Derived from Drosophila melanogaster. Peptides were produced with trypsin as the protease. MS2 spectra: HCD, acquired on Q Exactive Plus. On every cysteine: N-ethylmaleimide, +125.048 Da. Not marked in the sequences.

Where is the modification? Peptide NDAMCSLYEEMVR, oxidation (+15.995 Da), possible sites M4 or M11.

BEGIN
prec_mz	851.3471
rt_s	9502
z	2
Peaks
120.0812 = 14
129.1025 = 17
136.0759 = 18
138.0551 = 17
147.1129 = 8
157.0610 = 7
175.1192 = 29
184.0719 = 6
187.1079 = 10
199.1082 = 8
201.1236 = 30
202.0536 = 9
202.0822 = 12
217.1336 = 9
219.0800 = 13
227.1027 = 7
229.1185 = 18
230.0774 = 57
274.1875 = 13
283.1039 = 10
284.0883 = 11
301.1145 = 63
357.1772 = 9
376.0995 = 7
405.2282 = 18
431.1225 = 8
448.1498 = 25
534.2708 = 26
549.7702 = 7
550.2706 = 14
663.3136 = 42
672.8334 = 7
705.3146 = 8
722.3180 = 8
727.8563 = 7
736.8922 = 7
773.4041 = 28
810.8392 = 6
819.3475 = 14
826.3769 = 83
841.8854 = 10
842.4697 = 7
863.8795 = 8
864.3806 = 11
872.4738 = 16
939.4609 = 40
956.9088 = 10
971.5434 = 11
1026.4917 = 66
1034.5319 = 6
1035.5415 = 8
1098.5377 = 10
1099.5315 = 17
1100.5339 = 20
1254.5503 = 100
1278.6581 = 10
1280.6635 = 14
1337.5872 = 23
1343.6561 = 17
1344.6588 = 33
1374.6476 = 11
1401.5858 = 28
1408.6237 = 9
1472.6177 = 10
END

M4 bears the modification, and the peptide is NDAM(+15.99)CSLYEEMVR. The modification must be on M4, not on M11, to fit y6 at 826.3769, y8 at 1026.4917 and y9 at 1254.5503.

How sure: firm
Explained peaks: 175.1192 (y1), 274.1875 (y2), 405.2282 (y3), 534.2708 (y4), 663.3136 (y5), 826.3769 (y6), 939.4609 (y7), 1026.4917 (y8), 1254.5503 (y9), 1401.5858 (y10), 1472.6177 (y11), 230.0774 (b2), 301.1145 (b3), 448.1498 (b4), 1337.5872 (y10-CH4SO), 1408.6237 (y11-CH4SO), 283.1039 (b3-H2O), 284.0883 (b3-NH3), 431.1225 (b4-NH3), 202.0822 (a2), 819.3475 (precursor-CH4SO++), 201.1236 (SL internal), 219.0800 (AM(+15.99) internal), 376.0995 (M(+15.99)C internal), 136.0759 (imm Y)